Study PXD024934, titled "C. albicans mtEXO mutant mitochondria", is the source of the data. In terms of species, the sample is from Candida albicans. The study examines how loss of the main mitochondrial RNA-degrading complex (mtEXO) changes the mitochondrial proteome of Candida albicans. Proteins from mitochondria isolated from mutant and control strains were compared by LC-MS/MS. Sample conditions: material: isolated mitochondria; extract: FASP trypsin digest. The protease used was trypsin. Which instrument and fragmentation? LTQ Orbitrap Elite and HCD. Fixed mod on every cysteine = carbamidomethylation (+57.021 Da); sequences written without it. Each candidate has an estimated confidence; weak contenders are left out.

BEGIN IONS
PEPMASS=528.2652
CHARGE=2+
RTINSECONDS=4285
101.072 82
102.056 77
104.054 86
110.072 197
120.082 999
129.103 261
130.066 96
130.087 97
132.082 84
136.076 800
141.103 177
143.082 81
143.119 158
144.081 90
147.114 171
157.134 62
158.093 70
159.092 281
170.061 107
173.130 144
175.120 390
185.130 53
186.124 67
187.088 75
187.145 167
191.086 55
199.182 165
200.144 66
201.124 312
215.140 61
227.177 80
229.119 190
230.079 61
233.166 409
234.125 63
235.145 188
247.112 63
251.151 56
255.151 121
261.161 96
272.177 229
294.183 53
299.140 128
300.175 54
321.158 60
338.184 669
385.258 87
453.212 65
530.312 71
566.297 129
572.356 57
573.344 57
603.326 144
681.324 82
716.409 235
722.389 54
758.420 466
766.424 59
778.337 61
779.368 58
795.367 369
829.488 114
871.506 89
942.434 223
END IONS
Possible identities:
1. IFNDLDYR: confident
Formula: C48H70N12O15; Calculated mass: 1054.5084 Da; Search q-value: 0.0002; From protein: Ubiquinol-cytochrome c chaperone domain-containing protein (CAALFM_C602460CA, Q5AC35); Taxon: Candida albicans; Order taken from the database: none
What each peak is:
120.082	immonium F
136.076	immonium Y
158.093	y1-17
175.120	y1
201.124	DL-28 internal
229.119	DL internal
230.079	ND internal
233.166	a2
261.161	b2
321.158	y2-17
338.184	y2
453.212	y3
566.297	y4
681.324	y5
778.337	y6-17
795.367	y6
942.434	y7